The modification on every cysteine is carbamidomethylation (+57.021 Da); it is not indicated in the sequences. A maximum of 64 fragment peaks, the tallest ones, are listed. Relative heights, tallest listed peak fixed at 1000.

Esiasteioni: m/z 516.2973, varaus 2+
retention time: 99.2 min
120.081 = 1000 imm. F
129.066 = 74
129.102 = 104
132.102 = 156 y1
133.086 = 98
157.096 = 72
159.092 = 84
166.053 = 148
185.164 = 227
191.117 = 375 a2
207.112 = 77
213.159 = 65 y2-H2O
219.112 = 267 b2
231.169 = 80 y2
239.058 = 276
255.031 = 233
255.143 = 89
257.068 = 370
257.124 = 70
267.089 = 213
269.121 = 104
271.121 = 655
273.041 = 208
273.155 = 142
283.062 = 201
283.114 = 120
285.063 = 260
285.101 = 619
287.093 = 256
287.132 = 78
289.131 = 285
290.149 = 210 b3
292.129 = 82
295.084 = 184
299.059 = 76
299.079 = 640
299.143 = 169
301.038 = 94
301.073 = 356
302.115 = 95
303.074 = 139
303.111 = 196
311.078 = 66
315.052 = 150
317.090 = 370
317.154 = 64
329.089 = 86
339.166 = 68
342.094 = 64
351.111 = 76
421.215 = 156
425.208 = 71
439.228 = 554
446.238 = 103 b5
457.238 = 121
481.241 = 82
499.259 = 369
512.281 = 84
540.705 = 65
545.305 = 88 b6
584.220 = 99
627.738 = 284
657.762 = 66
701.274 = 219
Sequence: AFAVGVQQVL [fair]
Precursor neutral mass: 1030.580 Da

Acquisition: Sample origin: Homo sapiens. Kinome profiling of an immortalized human Schwann cell line (02.3 2lambda) comparing a control line with three NF2 knockout clones generated by CRISPR-Cas9, to find kinases altered by NF2 loss in schwannoma models. Kinases were enriched by multiplexed inhibitor beads and measured by LC-MS/MS. Sample conditions: strain: hTERT ipn02.3 2lambda Schwann cell line; material: cultured Schwann cells; genotype: NF2 knockout; clone: NF2 knockout clone 3; medium: DMEM with 10% fetal bovine serum; extract: multiplexed kinase inhibitor bead (MIB) enrichment. Digest: trypsin. Mass spectrometer: Q Exactive HF. Fragmentation method: HCD.